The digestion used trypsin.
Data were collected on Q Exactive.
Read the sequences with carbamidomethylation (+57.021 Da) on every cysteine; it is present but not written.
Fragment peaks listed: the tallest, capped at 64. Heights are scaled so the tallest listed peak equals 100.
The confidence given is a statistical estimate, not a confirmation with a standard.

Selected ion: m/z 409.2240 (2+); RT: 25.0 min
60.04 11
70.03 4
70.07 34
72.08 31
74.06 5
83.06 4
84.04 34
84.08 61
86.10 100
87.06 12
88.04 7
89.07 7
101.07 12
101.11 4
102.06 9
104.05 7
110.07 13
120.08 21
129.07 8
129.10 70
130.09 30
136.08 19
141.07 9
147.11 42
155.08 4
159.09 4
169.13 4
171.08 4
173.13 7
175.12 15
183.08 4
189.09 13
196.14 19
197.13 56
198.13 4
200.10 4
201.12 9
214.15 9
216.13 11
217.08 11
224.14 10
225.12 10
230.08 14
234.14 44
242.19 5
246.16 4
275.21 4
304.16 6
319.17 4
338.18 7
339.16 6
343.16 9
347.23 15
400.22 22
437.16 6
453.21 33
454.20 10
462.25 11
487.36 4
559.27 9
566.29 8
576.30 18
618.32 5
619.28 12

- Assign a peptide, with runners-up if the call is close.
  QLNDLSK
Match confidence: 0.99

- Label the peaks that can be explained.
  147.11 y1, 234.14 y2, 347.23 y3, 462.25 y4, 576.30 y5, 129.10 y1-H2O, 130.09 y1-NH3, 216.13 y2-H2O, 559.27 y5-NH3, 224.14 b2-H2O, 225.12 b2-NH3, 338.18 b3-H2O, 339.16 b3-NH3, 453.21 b4-H2O, 454.20 b4-NH3, 566.29 b5-H2O, 101.07 a1, 214.15 a2, 400.22 parent-H2O++, 173.13 int. LS-CO, 201.12 int. LS, 230.08 int. ND, 343.16 int. LND, 60.04 imm. S, 84.04 imm. Q-NH3, 84.08 imm. K-NH3, 86.10 imm. L/I, 87.06 imm. N, 88.04 imm. D, 101.11 imm. K

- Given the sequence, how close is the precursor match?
  theoretical_mz=409.2243; error=-0.8 ppm.

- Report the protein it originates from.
  CCT8 (MEDL_30802, A0A8S3SD13), residues 267 to 273 (shared; other genes: 2).

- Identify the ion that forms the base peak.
  What appears at m/z 86.10 is imm. L/I, namely the immonium ion of leucine or isoleucine.